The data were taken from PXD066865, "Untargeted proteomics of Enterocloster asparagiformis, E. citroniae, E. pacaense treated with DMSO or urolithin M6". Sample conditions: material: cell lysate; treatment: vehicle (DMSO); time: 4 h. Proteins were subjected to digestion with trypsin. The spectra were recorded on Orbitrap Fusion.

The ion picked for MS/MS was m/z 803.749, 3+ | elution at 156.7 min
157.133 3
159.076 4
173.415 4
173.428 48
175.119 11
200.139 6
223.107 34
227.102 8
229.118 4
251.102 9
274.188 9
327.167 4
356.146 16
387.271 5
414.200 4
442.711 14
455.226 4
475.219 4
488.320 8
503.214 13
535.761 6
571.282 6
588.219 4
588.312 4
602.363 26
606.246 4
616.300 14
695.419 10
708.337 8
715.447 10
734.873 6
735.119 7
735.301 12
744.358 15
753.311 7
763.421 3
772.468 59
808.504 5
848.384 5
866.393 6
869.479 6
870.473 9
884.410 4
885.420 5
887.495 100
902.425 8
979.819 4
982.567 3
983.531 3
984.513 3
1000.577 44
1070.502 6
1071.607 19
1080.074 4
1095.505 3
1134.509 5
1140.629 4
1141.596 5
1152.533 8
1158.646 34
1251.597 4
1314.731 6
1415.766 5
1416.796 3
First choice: SYPEEFIQTGVSAIDGLNTLVR (confidence 99%)
Modified residues: none
Molecular formula: C107H169N27O36
Intensity explained: 73%
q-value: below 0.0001
Order not shown by the fragments: S1-Y2, P3-E5, Q8-T9
Peak labels: 159.08 -> int TG, 175.12 -> y1, 223.11 -> a2, 227.10 -> int PE, 229.12 -> int ID, 251.10 -> b2, 274.19 -> y2, 356.15 -> int PEE, 387.27 -> y3, 488.32 -> y4, 503.21 -> int PEEF, 602.36 -> y5, 606.25 -> b5, 616.30 -> int PEEFI, 715.45 -> y6, 735.30 -> b6-18, 744.36 -> int PEEFIQ, 753.31 -> b6, 763.42 -> y15-18(2+), 772.47 -> y7, 848.38 -> b7-18, 866.39 -> b7, 869.48 -> y8-18, 870.47 -> y8-17, 887.50 -> y8, 982.57 -> y9-18, 1000.58 -> y9, 1071.61 -> y10, 1080.07 -> y20(2+), 1095.51 -> b9, 1134.51 -> b10-18, 1140.63 -> y11-18, 1152.53 -> b10, 1158.65 -> y11, 1251.60 -> b11, 1314.73 -> y13